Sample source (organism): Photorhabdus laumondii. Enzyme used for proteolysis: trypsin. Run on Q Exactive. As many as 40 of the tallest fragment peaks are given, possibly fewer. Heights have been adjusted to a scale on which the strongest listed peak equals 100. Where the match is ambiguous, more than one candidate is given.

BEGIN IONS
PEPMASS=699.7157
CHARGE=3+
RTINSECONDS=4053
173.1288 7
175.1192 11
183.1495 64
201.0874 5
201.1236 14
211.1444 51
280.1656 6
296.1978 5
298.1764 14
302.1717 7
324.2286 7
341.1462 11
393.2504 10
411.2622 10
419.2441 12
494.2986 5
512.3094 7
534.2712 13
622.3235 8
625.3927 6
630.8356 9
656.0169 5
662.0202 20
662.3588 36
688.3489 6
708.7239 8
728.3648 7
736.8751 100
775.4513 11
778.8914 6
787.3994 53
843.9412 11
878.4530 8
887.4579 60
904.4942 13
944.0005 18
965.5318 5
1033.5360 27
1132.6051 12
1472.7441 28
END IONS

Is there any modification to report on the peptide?
No, there is none to report.

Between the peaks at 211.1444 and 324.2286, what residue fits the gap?
gap=113.0842; residue=leucine or isoleucine (L/I); residue mass=113.0841

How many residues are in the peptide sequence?
The peptide has 18 residues.

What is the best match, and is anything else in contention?
#1 LPISLTPDQVEELKDMIR - 99%

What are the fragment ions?
ion	m/z
y12++	736.8751
a2	183.1495
y15++	887.4579
y13++	787.3994
b2	211.1444
y17+++ M+1	662.3588
y12	1472.7441
y8	1033.5360
y17+++	662.0202
y16++	944.0005
internal-IS	201.1236
internal-PIS	298.1764
y4	534.2712
y7	904.4942
y3	419.2441
y9	1132.6051
y14++	843.9412
internal-PDQ	341.1462
y6	775.4513
y1	175.1192
b4	411.2622
b4-H2O	393.2504
y10++	630.8356
y15-H2O++	878.4530
y10-NH3++	622.3235
internal-IS-CO	173.1288
internal-SLT	302.1717
internal-PISLT	512.3094
b3	324.2286
y12-NH3++	728.3648
y11++	688.3489
internal-PIS-H2O	280.1656
b6	625.3927
y13-NH3++	778.8914
b9	965.5318